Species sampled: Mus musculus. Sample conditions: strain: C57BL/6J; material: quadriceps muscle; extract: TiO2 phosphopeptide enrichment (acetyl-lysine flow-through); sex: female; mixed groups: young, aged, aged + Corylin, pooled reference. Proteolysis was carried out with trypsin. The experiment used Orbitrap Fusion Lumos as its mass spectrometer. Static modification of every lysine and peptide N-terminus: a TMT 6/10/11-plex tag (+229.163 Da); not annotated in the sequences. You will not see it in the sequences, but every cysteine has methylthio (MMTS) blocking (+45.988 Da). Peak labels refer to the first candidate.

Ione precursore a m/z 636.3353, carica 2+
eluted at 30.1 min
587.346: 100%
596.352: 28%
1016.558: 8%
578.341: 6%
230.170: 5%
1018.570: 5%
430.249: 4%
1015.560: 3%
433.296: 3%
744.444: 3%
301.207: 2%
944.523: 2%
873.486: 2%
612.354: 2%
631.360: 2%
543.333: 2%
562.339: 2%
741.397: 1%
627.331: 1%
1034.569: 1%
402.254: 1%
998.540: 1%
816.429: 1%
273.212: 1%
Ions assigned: tag ion (230.170), a1 (273.212), b1 (301.207), a2 (402.254), b2 (430.249), y2 (433.296), b3 (543.333), y3 (562.339), prec-H3PO4^2 (587.346), b4-H3PO4 (612.354), prec-H2O^2 (627.331), y4-H3PO4 (631.360), b5-H3PO4 (741.397), y5-H3PO4 (744.444), y6-H3PO4 (873.486)
Interpretation: AELS[Phospho]EGK
Confidence in the match: 0.99
Other candidates: none found
Modifications: phosphorylation on S4
Formula: C46[13C]8H93N10[15N]2O20P
Monoisotopic mass: 1270.6576 Da
Protein match: Tropomyosin alpha-1 chain (Tpm1, P58771)
Taxon: Mus musculus
Observed mass: 1270.656 Da
Order not shown by the fragments: G6-K7